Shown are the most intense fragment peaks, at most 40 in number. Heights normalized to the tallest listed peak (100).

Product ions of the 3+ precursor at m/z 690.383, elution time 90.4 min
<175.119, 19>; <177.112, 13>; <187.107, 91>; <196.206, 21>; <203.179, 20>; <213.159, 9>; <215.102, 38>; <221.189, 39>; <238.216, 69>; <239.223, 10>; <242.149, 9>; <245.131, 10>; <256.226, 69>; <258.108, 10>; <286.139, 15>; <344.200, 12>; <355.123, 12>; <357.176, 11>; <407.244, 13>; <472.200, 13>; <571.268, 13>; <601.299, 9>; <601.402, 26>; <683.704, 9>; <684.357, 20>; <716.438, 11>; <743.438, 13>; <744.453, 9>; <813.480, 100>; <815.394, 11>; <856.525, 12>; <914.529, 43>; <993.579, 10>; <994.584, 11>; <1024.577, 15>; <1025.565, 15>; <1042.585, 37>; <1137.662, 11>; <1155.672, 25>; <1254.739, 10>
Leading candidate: DVADAVLMVIQTPDTVLIR - 99%
Modifications: none
Monoisotopic mass: 2068.1238 Da
Matched intensity: 63%
Backbone bonds with an ion: 12 of 18
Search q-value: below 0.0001
Protein: Uncharacterized protein (100121819, A0A7M6W5T7)
Location: 217-235
Measured neutral mass: 2068.127 Da
Peak annotations:
<175.119, 19> = y1; <177.112, 13> = none; <187.107, 91> = a2; <196.206, 21> = none; <203.179, 20> = none; <213.159, 9> = internal VL; <215.102, 38> = b2; <221.189, 39> = none; <238.216, 69> = none; <239.223, 10> = none; <242.149, 9> = internal IQ; <245.131, 10> = internal LM; <256.226, 69> = none; <258.108, 10> = internal ADA; <286.139, 15> = b3; <344.200, 12> = internal VLM; <355.123, 12> = none; <357.176, 11> = internal VADA; <407.244, 13> = y7^2; <472.200, 13> = b5; <571.268, 13> = b6; <601.299, 9> = none; <601.402, 26> = y5; <683.704, 9> = none; <684.357, 20> = b7; <716.438, 11> = none; <743.438, 13> = none; <744.453, 9> = none; <813.480, 100> = y7; <815.394, 11> = b8; <856.525, 12> = none; <914.529, 43> = y8; <993.579, 10> = none; <994.584, 11> = none; <1024.577, 15> = y9-18; <1025.565, 15> = y9-17; <1042.585, 37> = y9; <1137.662, 11> = y10-18; <1155.672, 25> = y10; <1254.739, 10> = y11

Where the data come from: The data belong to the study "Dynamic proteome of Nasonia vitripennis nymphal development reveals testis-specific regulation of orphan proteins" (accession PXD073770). Source organism: Nasonia vitripennis. Cleavage enzyme: trypsin. Measured on Q Exactive HF.